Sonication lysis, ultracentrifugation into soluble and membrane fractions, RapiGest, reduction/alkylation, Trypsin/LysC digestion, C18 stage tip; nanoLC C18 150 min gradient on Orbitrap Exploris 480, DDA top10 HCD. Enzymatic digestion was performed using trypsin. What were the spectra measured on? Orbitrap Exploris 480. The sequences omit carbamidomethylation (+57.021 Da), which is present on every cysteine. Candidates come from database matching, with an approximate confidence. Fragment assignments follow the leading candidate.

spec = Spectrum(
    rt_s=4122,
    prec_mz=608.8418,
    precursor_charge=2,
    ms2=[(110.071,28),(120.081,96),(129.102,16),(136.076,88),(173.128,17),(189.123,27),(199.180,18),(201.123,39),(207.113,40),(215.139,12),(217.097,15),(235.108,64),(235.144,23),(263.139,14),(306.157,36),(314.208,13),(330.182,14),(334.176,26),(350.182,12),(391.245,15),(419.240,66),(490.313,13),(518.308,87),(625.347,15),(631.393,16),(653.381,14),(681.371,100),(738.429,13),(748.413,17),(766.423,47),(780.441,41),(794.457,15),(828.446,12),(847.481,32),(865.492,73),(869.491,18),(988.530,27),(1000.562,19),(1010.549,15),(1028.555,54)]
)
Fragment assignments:
189.123	y2
869.491	y8
235.108	b2
766.423	b7
865.492	b8
1028.555	b9
334.176	y3-H2O
217.097	b2-H2O
330.182	b3-H2O
748.413	b7-H2O
847.481	b8-H2O
1010.549	b9-H2O
207.113	a2
738.429	a7
1000.562	a9
173.128	internal SI-CO
201.123	internal SI
235.144	internal VY-CO
263.139	internal VY
306.157	internal PAH
419.240	internal IPAH
518.308	internal PAHLV
681.371	internal PAHLVY
110.071	imm H
120.081	imm F
136.076	imm Y
Top hit: FSIPAHLVYVA
Confidence in the match: confident, 99%
Modifications: none
Elemental formula: C60H89N13O14
Error: +3.2 ppm
Intensity explained: 82%
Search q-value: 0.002
Specificity: one end was not made by the enzyme
Residues the ladder does not order: F1-S2, P4-L7, V10-A11